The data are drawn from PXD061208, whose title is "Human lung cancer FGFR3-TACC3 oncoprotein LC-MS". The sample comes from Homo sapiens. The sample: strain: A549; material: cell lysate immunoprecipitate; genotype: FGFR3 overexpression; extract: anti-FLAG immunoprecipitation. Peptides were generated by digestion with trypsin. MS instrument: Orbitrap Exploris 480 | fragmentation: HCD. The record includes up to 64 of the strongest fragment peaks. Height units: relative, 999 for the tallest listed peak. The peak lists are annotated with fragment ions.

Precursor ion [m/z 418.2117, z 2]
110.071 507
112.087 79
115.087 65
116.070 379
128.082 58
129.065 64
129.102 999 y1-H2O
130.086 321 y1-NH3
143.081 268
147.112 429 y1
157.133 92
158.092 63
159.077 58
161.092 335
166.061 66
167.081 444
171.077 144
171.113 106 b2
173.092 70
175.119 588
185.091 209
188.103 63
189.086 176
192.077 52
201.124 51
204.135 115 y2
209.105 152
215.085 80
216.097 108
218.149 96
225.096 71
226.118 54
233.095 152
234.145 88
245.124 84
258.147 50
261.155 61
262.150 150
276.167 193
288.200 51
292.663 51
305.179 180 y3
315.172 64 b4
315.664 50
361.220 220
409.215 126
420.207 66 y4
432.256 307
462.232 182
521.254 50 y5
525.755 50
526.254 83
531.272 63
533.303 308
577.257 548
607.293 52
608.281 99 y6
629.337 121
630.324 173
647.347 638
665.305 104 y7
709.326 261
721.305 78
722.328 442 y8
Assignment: IGGSTDTGK
Estimated confidence: firm, 99%
Other possibilities: none
Modifications: none
Calculated mass: 834.4083 Da
Backbone bonds with an ion: 8 of 8
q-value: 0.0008
Source protein: Dolichyl-diphosphooligosaccharide--protein glycosyltransferase subunit STT3A (STT3A, P46977)
Stretches of unproven order: none
Apparently also in the isolation window: STNTAVSR (2+), giving y1 175.119, b2 189.086, y2 262.150, y3 361.220, y4 432.256, y5 533.303, y6 647.347